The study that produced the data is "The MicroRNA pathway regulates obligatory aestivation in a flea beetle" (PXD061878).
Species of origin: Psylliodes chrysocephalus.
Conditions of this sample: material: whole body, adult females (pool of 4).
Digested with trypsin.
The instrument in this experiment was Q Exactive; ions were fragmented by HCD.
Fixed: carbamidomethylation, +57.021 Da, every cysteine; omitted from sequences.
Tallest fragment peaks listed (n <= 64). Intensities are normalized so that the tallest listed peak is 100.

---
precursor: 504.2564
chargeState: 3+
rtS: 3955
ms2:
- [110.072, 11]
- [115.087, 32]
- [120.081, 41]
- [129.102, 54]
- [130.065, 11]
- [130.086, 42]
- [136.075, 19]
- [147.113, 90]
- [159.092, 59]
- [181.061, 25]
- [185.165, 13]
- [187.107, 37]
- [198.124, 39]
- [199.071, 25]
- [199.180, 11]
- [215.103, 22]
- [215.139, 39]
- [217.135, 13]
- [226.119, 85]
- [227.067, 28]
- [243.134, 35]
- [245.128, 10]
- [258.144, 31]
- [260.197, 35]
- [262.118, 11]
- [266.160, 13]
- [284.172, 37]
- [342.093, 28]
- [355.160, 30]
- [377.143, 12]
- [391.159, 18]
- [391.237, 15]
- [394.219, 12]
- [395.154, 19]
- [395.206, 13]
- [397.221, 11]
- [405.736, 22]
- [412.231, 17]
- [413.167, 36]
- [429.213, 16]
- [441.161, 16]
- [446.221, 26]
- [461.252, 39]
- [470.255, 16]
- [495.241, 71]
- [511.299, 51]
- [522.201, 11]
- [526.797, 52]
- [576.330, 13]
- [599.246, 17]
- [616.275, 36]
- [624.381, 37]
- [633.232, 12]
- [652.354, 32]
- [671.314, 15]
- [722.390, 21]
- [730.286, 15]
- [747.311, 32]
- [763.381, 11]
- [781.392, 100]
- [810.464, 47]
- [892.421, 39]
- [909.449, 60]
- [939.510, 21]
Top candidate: EDDVLEWLVQHK [confident]
Mods: none; Elemental formula: C68H103N17O22; Calculated monoisotopic mass: 1509.7464 Da; Precursor mass error: +0.7 ppm; Explained intensity: 39%; Bond coverage: 9 of 11; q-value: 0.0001; Source protein: Thioredoxin domain-containing protein (PSYICH_LOCUS13822, A0A9P0DBS1); Protein positions: 236-247; Species: Psylliodes chrysocephalus; Measured neutral mass: 1509.747 Da
Peak identities:
| m/z | ion |
|---|---|
| 110.072 | immonium H |
| 129.102 | y1-H2O |
| 130.086 | y1-NH3 |
| 147.113 | y1 |
| 159.092 | immonium W |
| 227.067 | b2-H2O |
| 266.160 | y2-H2O |
| 284.172 | y2 |
| 342.093 | b3-H2O |
| 394.219 | y3-H2O |
| 395.206 | y3-NH3 |
| 397.221 | y6-NH3^2 |
| 405.736 | y6^2 |
| 412.231 | y3 |
| 429.213 | internal LEW |
| 441.161 | b4-H2O |
| 461.252 | y7-H2O^2 |
| 470.255 | y7^2 |
| 511.299 | y4 |
| 526.797 | y8^2 |
| 576.330 | y9^2 |
| 624.381 | y5 |
| 810.464 | y6 |
| 939.510 | y7 |